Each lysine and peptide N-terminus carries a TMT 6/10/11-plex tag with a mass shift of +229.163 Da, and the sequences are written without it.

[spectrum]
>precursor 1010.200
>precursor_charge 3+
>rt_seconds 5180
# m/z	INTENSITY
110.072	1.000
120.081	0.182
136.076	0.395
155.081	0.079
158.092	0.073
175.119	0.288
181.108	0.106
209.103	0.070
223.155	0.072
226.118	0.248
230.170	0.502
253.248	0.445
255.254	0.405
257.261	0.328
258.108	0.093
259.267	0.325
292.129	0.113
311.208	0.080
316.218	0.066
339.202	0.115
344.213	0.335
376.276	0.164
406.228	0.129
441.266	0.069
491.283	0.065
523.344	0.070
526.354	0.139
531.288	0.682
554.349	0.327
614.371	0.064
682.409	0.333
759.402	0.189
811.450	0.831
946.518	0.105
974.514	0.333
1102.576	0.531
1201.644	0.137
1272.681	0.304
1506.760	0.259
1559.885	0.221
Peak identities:
| m/z | ion |
|---|---|
| 175.119 | y1 |
| 531.288 | y5 |
| 759.402 | y7 |
| 1506.760 | y14 |
| 344.213 | b1 |
| 441.266 | b2 |
| 554.349 | b3 |
| 682.409 | b4 |
| 811.450 | b5 |
| 974.514 | b6 |
| 1102.576 | b7 |
| 1201.644 | b8 |
| 1272.681 | b9 |
| 158.092 | y1-NH3 |
| 316.218 | a1 |
| 526.354 | a3 |
| 946.518 | a6 |
| 155.081 | int PG |
| 181.108 | int AH-CO |
| 209.103 | int AH |
| 226.118 | int PGA |
| 258.108 | int QE |
| 292.129 | int YQ |
| 339.202 | int PIQ |
| 110.072 | immonium H |
| 120.081 | immonium F |
| 136.076 | immonium Y |
| 230.170 | intact tag |
Top candidate: NPIQEYQVAHIPGALFFDIDGIADR, probability 99%
Mods: only the fixed ones
Intensity explained: 77%
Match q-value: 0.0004
Protein: Sulfurtransferase (KIW84_010268, A0A9D4YKE6)
Taxon: Pisum sativum
Observed mass: 3027.578 Da
Order not fixed by the main ion series: H10-I11, P12-D18, I19-D20, G21-D24

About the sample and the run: The sample was prepared from Lathyrus oleraceus subsp. oleraceus. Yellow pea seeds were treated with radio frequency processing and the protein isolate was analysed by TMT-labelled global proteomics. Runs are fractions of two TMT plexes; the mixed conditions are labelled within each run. Conditions of this sample: material: seed protein isolate. Enzymatic digestion was performed using trypsin. Instrument of acquisition: Q Exactive.